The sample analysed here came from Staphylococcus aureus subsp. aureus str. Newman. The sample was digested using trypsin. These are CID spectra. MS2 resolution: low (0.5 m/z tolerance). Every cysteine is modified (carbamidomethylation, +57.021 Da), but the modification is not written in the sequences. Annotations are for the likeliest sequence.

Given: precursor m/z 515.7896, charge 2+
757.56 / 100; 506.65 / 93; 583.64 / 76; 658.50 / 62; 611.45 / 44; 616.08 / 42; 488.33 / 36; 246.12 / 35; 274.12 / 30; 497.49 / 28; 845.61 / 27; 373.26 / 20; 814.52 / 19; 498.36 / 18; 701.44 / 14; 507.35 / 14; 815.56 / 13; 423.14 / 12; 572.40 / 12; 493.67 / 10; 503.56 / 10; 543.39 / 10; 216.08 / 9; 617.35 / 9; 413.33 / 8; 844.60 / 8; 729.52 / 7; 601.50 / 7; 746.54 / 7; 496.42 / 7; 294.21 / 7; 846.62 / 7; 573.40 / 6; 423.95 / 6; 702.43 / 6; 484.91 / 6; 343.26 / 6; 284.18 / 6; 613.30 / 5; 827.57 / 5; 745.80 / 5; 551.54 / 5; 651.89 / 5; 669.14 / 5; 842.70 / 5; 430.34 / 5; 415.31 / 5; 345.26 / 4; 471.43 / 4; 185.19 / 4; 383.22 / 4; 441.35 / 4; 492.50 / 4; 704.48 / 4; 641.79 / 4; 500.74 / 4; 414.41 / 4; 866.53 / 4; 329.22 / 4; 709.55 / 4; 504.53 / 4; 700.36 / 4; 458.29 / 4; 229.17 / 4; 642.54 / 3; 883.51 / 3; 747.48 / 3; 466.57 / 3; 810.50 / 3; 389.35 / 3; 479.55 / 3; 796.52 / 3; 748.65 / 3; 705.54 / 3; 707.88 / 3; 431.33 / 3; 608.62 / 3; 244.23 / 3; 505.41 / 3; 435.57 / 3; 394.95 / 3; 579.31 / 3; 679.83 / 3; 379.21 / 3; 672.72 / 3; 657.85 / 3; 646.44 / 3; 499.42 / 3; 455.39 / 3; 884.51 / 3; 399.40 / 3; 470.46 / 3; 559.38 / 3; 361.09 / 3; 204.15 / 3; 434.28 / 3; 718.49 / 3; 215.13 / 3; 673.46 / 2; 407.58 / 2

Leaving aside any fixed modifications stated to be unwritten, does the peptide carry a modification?
The answer is no.

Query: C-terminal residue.
Lysine, i.e. K.

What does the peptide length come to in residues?
Peptide length = 10 residues.

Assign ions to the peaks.
y2 +GK at 204.15; y4 +NI at 431.33; y5 +G at 488.33; y6 +L at 601.50; y7 +G at 658.50; y8 +V at 757.56; b2 +CI at 274.12; b3 +V at 373.26; b4 +G at 430.34; b5 +L at 543.39; b8 +GNI at 827.57; b8-NH3 at 810.50; b9-H2O at 866.53; a2 at 246.12; a3 at 345.26; a6 at 572.40; p-H2O^2 at 506.65

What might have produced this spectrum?
CIVGLGNIGK
Probability correct: 99%

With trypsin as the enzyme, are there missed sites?
Count: 0.

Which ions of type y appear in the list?
y2, y4, y5, y6, y7 and y8.